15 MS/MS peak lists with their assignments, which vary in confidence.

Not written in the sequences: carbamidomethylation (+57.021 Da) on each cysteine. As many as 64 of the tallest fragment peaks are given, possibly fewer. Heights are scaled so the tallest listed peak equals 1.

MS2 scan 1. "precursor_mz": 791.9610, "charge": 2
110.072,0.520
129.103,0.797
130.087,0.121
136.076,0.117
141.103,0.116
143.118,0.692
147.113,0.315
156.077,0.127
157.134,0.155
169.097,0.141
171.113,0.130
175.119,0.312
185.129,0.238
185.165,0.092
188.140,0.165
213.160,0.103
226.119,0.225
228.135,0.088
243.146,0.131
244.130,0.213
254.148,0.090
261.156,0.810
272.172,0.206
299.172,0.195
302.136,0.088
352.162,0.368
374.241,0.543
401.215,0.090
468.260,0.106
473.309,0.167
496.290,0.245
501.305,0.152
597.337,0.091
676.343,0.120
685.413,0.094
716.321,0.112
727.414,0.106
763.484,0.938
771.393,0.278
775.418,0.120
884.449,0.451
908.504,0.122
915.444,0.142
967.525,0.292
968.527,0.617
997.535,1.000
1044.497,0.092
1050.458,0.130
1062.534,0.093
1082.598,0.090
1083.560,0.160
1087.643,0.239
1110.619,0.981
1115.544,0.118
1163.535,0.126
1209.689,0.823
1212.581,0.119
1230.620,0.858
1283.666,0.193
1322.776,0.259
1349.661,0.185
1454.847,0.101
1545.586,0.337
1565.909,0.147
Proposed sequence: KGGPGVTTADLLVINK
Confidence in the match: 0.99
Other candidates: n/a
Species: Streptomyces rimosus
Matched peaks: y1 147.113, y2 261.156, y3 374.241, y4 473.309, y10 1087.643, b3 243.146, b6 496.290, b7 597.337, b10 884.449, b11 997.535, b12 1110.619, b13 1209.689, b14 1322.776, y1-H2O 129.103, y1-NH3 130.087, y2-NH3 244.130, b2-NH3 169.097, b3-NH3 226.119

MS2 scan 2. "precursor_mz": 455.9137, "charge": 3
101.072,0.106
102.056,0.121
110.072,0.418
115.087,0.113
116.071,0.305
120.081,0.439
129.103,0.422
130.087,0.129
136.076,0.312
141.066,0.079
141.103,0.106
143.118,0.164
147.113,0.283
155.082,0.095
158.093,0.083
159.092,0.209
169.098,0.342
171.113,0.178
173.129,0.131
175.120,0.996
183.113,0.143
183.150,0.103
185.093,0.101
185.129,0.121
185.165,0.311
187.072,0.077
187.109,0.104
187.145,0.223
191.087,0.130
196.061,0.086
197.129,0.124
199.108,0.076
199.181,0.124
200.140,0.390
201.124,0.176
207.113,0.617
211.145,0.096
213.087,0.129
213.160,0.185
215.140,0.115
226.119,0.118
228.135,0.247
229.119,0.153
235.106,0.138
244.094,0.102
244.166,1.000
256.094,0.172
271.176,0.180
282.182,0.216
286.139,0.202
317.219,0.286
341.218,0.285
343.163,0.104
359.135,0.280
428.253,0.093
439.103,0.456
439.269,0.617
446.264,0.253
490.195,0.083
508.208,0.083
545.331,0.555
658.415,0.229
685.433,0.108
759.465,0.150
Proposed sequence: SFGTDVTIVEGLK
Confidence in the match: 0.99
Other candidates: n/a
Species: Streptomyces rimosus
Matched peaks: y1 147.113, y3 317.219, y4 446.264, y5 545.331, y6 658.415, y7 759.465, b2 235.106, b5 508.208, y1-H2O 129.103, y1-NH3 130.087, y4-H2O 428.253, b5-H2O 490.195, a2 207.113, int VEG 286.139, immonium E 102.056, immonium F 120.081

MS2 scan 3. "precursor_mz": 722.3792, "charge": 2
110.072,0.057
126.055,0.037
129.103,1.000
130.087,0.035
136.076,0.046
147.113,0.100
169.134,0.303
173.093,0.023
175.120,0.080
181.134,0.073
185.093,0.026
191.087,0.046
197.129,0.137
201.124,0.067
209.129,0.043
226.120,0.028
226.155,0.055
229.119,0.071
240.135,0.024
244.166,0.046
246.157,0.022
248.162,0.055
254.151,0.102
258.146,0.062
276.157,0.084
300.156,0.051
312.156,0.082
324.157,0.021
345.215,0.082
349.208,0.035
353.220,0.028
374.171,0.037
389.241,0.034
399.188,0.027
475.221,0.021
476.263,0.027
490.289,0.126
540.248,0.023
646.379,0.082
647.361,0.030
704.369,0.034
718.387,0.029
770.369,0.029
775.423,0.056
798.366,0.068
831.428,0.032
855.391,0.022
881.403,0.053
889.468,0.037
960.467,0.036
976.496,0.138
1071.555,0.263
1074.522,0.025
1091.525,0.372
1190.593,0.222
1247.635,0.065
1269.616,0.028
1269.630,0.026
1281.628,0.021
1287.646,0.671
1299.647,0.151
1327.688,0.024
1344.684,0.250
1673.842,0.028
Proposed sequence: VPPGQTYAAVESPK
Confidence in the match: 0.75
Other candidates: VPGPQTYAAVESPK (0.15)
Two adjacent residues could be the other way round.
Matched peaks for the leading candidate: y1 147.113, y2 244.166, y12 1247.635, y13 1344.684, b2 197.129, y1-H2O 129.103, y1-NH3 130.087, y2-H2O 226.155, a2 169.134, immonium Y 136.076

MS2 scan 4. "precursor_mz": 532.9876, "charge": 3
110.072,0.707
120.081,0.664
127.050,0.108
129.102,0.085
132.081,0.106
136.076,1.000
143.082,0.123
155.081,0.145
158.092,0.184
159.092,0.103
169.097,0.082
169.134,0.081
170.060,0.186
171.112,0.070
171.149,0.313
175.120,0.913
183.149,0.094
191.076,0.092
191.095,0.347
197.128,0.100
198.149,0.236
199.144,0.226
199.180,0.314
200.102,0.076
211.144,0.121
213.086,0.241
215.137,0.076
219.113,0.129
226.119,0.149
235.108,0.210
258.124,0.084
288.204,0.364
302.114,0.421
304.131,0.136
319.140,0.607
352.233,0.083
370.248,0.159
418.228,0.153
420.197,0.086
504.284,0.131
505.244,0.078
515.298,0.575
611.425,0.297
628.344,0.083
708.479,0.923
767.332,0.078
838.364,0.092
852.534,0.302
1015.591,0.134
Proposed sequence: VVLAAGAYGSPPILLR
Confidence in the match: 0.90
Other candidates: n/a
Species: Streptomyces rimosus
Matched peaks: y1 175.120, y2 288.204, y5 611.425, y6 708.479, y8 852.534, y9 1015.591, b2 199.144, y1-NH3 158.092, a2 171.149, int AAG 200.102, immonium Y 136.076

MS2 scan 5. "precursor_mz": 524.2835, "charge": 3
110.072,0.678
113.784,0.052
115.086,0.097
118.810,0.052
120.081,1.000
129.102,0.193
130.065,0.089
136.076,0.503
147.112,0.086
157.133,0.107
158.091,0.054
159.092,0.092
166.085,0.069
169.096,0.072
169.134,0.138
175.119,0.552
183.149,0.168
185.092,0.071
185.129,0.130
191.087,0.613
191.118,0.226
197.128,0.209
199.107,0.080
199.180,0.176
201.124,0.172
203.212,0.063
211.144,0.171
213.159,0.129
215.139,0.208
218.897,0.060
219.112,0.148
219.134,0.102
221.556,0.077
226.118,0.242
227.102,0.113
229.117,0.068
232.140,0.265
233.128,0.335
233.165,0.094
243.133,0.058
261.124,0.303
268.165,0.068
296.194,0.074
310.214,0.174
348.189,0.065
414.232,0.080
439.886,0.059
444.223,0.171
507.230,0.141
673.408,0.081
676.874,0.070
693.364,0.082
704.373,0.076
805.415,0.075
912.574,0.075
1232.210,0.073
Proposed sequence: AFLLDHGILFPDGR
Confidence in the match: 0.90
Other candidates: n/a
Species: Streptomyces rimosus
Matched peaks: y1 175.119, y2 232.140, y4 444.223, y6 704.373, y12 2+ 676.874, b2 219.112, y1-NH3 158.091, a2 191.118, immonium H 110.072, immonium F 120.081

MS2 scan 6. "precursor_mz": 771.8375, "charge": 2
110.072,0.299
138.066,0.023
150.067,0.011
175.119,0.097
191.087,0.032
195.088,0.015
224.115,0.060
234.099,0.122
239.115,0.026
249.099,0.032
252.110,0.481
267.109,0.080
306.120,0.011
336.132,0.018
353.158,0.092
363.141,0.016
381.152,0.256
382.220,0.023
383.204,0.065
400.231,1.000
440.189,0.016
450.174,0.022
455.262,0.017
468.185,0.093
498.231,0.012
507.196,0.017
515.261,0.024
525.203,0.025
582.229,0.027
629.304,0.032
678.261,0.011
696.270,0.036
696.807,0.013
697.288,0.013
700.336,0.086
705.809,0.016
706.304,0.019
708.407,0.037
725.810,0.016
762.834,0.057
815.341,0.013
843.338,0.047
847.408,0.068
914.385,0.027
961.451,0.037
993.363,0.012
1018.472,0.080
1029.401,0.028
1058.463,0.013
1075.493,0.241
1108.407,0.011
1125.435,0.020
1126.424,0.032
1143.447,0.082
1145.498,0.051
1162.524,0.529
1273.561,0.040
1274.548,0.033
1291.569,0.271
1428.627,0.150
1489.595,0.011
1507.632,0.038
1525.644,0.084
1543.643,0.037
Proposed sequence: GGHESGGNFANDPQR
Confidence in the match: 0.99
Other candidates: n/a
Species: Streptomyces rimosus
Matched peaks: y1 175.119, y3 400.231, y4 515.261, y5 629.304, y6 700.336, y7 847.408, y8 961.451, y9 1018.472, y10 1075.493, y11 1162.524, y12 1291.569, y13 1428.627, b3 252.110, b4 381.152, b5 468.185, b6 525.203, b7 582.229, b8 696.270, b9 843.338, b10 914.385, b12 1143.447, y3-H2O 382.220, y3-NH3 383.204, y4-NH3 498.231, y10-NH3 1058.463, y11-NH3 1145.498, y12-H2O 1273.561, y12-NH3 1274.548, y13-H2O 2+ 705.809, y13-NH3 2+ 706.304, b3-H2O 234.099, b4-H2O 363.141, b5-H2O 450.174, b6-H2O 507.196, b8-H2O 678.261, b12-H2O 1125.435, b12-NH3 1126.424, a3 224.115, a4 353.158, a5 440.189, a9 815.341, precursor-H2O 2+ 762.834, int GH 195.088, int HE-CO 239.115, int HE-H2O 249.099, int HE 267.109, immonium H 110.072

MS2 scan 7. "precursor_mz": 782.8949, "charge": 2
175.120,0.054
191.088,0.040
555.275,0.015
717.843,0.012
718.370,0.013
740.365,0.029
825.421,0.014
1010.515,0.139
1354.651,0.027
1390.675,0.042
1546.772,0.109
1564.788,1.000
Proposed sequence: LPASADGGRPGPAAGDR
Confidence in the match: 0.90
Other candidates: n/a
Species: Streptomyces rimosus
Matched peaks: y1 175.120, y8 740.365, y11 1010.515, y15 1354.651, b6 555.275, b9 825.421, b16 1390.675, y16-NH3 2+ 717.843, precursor 1564.788

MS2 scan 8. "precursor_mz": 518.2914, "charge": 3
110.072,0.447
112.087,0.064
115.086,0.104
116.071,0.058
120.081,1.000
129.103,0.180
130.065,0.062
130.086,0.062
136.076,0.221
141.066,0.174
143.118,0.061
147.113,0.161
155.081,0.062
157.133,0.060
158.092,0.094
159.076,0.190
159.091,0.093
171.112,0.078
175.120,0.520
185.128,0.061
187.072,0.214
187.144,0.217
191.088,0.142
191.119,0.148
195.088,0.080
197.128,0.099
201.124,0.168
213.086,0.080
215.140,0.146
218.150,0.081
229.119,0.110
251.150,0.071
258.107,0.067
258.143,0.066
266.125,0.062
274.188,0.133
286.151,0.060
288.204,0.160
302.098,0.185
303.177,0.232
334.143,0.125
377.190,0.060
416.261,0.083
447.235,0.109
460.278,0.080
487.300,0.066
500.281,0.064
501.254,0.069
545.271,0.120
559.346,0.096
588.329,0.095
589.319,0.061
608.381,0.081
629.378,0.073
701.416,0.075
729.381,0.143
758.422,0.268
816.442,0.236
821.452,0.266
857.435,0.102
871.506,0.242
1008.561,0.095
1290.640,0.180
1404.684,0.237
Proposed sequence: VPLLNAEQEVELAK
Confidence in the match: 0.90
Other candidates: n/a
Matched peaks: y1 147.113, y2 218.150, y4 460.278, y5 559.346, y7 816.442, b2 197.128, b6 608.381, y1-H2O 129.103, y1-NH3 130.086, y2-NH3 201.124

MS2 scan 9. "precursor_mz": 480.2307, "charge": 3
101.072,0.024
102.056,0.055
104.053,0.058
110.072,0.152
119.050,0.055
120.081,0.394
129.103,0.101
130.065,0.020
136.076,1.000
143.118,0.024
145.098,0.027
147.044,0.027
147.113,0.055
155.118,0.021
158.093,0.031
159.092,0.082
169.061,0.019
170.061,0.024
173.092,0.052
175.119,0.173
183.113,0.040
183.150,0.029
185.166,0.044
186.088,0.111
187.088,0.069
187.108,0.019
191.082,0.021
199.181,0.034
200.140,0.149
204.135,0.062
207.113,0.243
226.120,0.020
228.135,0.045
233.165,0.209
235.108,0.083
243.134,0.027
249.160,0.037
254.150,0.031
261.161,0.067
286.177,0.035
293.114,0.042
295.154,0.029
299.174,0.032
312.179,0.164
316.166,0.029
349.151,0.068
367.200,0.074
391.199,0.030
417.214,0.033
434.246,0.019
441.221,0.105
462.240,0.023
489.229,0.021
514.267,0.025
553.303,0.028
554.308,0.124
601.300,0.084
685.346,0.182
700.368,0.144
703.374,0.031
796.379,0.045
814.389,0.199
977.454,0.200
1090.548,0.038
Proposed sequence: YANLYEMIEHR
Confidence in the match: 0.99
Other candidates: n/a
Species: Streptomyces rimosus
Matched peaks: y1 175.119, y2 312.179, y3 441.221, y4 554.308, y5 685.346, y6 814.389, y7 977.454, y7 2+ 489.229, y8 1090.548, b2 235.108, b3 349.151, b4 462.240, y1-NH3 158.093, y2-NH3 295.154, y6-H2O 796.379, a2 207.113, int AN 186.088, int NL-CO 200.140, int NL 228.135, int IE 243.134, int YE 293.114, int ANL 299.174, int NLY 391.199, immonium E 102.056, immonium M 104.053, immonium H 110.072, immonium Y 136.076

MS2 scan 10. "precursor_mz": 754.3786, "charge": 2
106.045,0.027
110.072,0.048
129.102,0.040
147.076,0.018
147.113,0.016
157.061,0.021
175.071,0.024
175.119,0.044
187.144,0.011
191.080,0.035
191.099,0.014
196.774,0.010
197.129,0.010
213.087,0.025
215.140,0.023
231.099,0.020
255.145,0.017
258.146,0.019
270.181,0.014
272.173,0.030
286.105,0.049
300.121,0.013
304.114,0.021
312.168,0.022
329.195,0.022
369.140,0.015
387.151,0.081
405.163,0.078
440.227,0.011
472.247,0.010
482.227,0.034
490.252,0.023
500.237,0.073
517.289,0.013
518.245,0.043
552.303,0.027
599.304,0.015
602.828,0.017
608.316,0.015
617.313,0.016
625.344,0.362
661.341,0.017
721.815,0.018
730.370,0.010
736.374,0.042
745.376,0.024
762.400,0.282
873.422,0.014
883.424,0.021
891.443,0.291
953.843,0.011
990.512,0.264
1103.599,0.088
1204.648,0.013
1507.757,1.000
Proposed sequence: SSETLVEHPAQGPR
Confidence in the match: 0.99
Other candidates: n/a
Species: Streptomyces rimosus
Matched peaks: y1 175.119, y2 272.173, y3 329.195, y6 625.344, y7 762.400, y8 891.443, y9 990.512, y10 1103.599, y10 2+ 552.303, y11 1204.648, y11 2+ 602.828, b2 175.071, b3 304.114, b4 405.163, b5 518.245, b6 617.313, b8 883.424, y2-NH3 255.145, y3-NH3 312.168, y4-NH3 440.227, y6-NH3 608.316, b2-H2O 157.061, b3-H2O 286.105, b4-H2O 387.151, b5-H2O 500.237, b6-H2O 599.304, a2 147.076, a5 490.252, precursor-H2O 2+ 745.376, precursor 1507.757, int TL-CO 187.144, int TL-H2O 197.129, int ET-H2O 213.087, int TL 215.140, int ET 231.099, immonium H 110.072

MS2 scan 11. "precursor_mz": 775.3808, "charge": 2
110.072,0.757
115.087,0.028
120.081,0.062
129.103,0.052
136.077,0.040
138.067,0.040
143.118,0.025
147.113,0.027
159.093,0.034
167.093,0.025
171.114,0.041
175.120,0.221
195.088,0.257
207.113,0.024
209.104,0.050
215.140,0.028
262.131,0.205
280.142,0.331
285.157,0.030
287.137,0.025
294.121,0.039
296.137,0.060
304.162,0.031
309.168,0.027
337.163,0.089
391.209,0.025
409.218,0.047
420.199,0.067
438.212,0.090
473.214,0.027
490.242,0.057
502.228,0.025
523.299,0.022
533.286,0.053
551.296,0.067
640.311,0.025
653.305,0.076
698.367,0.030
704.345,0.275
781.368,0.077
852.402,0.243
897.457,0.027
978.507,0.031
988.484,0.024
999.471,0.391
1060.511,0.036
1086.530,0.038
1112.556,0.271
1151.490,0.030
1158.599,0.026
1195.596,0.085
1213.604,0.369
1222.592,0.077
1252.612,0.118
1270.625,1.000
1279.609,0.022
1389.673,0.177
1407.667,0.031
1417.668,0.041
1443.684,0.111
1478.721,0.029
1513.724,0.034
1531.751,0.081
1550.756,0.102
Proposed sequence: AAHGTLFAQYWER
Confidence in the match: 0.99
Other candidates: n/a
Species: Streptomyces rimosus
Matched peaks: y1 175.120, y2 304.162, y3 490.242, y4 653.305, y5 781.368, y6 852.402, y7 999.471, y8 1112.556, y9 1213.604, y10 1270.625, y11 2+ 704.345, y12 1478.721, b3 280.142, b4 337.163, b5 438.212, b6 551.296, b7 698.367, b9 897.457, y2-NH3 287.137, y3-NH3 473.214, y9-H2O 1195.596, y10-H2O 1252.612, y11-H2O 1389.673, b3-H2O 262.131, b5-H2O 420.199, b6-H2O 533.286, a2 115.087, a4 309.168, a6 523.299, int HG-CO 167.093, int HG 195.088, int AH 209.104, int TL 215.140, int HGT 296.137, int HGTL 409.218, immonium H 110.072, immonium F 120.081, immonium Y 136.077, immonium W 159.093

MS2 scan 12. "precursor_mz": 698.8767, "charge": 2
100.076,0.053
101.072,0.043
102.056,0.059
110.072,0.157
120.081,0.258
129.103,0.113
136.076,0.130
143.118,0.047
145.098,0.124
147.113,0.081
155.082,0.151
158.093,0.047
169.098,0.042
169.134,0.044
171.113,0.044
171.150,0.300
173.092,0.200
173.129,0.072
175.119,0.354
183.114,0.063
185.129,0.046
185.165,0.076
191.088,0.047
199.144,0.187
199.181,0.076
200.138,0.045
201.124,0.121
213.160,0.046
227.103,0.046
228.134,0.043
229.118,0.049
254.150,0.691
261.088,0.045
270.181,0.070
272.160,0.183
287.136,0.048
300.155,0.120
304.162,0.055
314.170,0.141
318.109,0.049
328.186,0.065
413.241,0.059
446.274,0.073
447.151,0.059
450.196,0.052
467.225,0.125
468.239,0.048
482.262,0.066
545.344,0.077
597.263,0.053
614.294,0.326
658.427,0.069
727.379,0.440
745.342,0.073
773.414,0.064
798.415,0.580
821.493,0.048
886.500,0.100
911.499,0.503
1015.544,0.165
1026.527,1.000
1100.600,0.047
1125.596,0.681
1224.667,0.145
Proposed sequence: ATVVDLALFYER
Confidence in the match: 0.99
Other candidates: n/a
Species: Streptomyces rimosus
Matched peaks: y1 175.119, y2 304.162, y3 467.225, y4 614.294, y5 727.379, y6 798.415, y7 911.499, y8 1026.527, y9 1125.596, y10 1224.667, b2 173.092, b3 272.160, y1-NH3 158.093, y2-NH3 287.136, y3-NH3 450.196, y4-NH3 597.263, b2-H2O 155.082, b3-H2O 254.150, a2 145.098, int VV-CO 171.150, int TV-CO 173.129, int TV-H2O 183.114, int LA 185.129, int VV 199.144, int TV 201.124, int DL 229.118, int DLA 300.155, int VVD 314.170, int VDL 328.186, int DLAL 413.241, immonium E 102.056, immonium F 120.081, immonium Y 136.076

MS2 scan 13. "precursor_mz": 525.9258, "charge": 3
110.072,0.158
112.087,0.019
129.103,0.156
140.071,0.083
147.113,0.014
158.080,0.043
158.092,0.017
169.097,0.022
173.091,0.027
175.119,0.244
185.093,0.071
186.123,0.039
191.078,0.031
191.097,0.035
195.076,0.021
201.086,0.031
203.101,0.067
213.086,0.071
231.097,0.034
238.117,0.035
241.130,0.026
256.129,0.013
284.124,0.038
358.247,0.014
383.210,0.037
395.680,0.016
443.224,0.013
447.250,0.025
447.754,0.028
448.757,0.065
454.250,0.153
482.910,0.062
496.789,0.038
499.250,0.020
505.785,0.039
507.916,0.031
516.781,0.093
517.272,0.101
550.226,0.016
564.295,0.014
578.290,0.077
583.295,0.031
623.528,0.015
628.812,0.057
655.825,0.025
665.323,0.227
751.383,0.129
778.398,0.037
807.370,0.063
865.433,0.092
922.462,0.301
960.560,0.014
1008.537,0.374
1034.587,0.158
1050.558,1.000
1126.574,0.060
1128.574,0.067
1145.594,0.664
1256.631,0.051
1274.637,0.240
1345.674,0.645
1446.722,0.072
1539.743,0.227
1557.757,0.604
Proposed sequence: ETAEHTRPAEAAHR
Confidence in the match: 0.99
Other candidates: n/a
Species: Streptomyces rimosus
Matched peaks: y1 175.119, y4 454.250, y5 583.295, y7 751.383, y9 1008.537, y10 1145.594, y11 1274.637, y12 1345.674, y13 1446.722, y13 3+ 482.910, b2 231.097, y1-NH3 158.092, y10-NH3 1128.574, y10-H2O 2+ 564.295, y11-H2O 1256.631, y11-H2O 2+ 628.812, b2-H2O 213.086, b3-H2O 284.124, b5-H2O 550.226, b7-H2O 807.370, a2 203.101, int PA 169.097, int TA 173.091, int AE 201.086, immonium H 110.072, immonium R-NH3 112.087

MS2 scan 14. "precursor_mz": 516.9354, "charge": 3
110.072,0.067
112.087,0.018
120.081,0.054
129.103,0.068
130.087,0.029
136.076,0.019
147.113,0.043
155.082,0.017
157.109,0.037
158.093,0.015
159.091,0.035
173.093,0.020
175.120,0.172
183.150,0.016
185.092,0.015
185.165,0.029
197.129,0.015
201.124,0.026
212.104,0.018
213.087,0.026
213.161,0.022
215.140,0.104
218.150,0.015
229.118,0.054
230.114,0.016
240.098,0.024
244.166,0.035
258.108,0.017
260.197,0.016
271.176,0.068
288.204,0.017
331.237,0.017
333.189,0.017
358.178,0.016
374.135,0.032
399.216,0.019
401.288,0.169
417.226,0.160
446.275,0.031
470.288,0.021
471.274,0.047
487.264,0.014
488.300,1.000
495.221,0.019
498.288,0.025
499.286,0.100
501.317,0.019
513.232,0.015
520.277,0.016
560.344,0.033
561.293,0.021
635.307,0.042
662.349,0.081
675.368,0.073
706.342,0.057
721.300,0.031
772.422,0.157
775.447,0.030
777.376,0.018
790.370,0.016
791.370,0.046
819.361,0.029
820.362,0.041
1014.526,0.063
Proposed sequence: KYEVDAAPDGATALK
Confidence in the match: 0.90
Other candidates: n/a
Species: Streptomyces rimosus
Matched peaks: y1 147.113, y2 260.197, y3 331.237, y6 560.344, y7 675.368, y8 772.422, b4 520.277, b5 635.307, b6 706.342, b7 777.376, y1-H2O 129.103, y1-NH3 130.087, immonium Y 136.076

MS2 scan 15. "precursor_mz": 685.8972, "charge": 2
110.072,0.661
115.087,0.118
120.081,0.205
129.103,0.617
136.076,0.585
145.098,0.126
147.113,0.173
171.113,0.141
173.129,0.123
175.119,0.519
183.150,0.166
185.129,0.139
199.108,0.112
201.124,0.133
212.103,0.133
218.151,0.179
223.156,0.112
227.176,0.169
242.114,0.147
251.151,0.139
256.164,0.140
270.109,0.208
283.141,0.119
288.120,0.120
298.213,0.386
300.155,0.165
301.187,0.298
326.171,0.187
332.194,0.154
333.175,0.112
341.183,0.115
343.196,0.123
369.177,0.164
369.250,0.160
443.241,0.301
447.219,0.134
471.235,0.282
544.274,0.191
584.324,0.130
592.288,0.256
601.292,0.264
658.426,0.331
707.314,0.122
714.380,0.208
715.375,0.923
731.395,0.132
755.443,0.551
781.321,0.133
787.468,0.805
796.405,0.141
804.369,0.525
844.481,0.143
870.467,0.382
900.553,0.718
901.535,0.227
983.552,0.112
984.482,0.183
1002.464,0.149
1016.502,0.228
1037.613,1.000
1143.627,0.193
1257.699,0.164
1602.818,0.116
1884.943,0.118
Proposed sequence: KVDALILDAVDAK
Confidence in the match: 0.90
Other candidates: n/a
Species: Streptomyces rimosus
Matched peaks: y1 147.113, y2 218.151, y3 333.175, y7 731.395, y8 844.481, y11 1143.627, b3 343.196, y1-H2O 129.103, y2-NH3 201.124, b3-NH3 326.171
Probably co-isolated: LGYHLESALLVR [z=2] - b2 171.113, y1 175.119, b4 471.235, b5 584.324, y6 658.426, y7 787.468, y8 900.553, y9 1037.613, y11 1257.699

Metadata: The analysed material came from Streptomyces rimosus subsp. rimosus. Enzyme: trypsin. Mass spectrometer: Q Exactive HF. Peaks come from MaxQuant's processed lists, in which most multiply charged fragments are given as 1+.